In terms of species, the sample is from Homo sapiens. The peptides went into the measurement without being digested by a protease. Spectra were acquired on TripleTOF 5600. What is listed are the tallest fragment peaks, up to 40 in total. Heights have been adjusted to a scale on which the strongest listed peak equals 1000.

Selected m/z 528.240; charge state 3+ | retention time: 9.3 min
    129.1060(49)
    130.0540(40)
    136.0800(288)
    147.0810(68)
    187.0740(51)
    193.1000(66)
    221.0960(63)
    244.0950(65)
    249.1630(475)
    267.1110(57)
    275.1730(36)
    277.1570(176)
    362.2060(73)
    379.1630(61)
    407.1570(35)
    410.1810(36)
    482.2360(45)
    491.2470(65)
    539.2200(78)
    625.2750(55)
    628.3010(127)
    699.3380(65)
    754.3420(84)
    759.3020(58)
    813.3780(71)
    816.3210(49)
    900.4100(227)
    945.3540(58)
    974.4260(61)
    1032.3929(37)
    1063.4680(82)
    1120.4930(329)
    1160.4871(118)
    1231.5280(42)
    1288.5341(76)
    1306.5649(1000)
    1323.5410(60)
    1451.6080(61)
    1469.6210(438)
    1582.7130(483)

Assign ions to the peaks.
147.0810 (y1) | 275.1730 (y2) | 362.2060 (y3) | 491.2470 (y4) | 628.3010 (y5) | 699.3380 (y6) | 813.3780 (y7) | 900.4100 (y8) | 1063.4680 (y9) | 1120.4930 (y10) | 625.2750 (y11++) | 1306.5649 (y12) | 1469.6210 (y13) | 277.1570 (b2) | 130.0540 (y1-NH3) | 1231.5280 (y11-H2O) | 1288.5341 (y12-H2O) | 1451.6080 (y13-H2O) | 249.1630 (a2) | 1582.7130 (prec) | 187.0740 (int. GE) | 244.0950 (int. GEG) | 267.1110 (int. HE) | 407.1570 (int. YGEG) | 410.1810 (int. SNAH) | 482.2360 (int. HESK)

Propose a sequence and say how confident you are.
IYGEGYSNAHESKQ - 99%

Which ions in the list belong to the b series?
b2.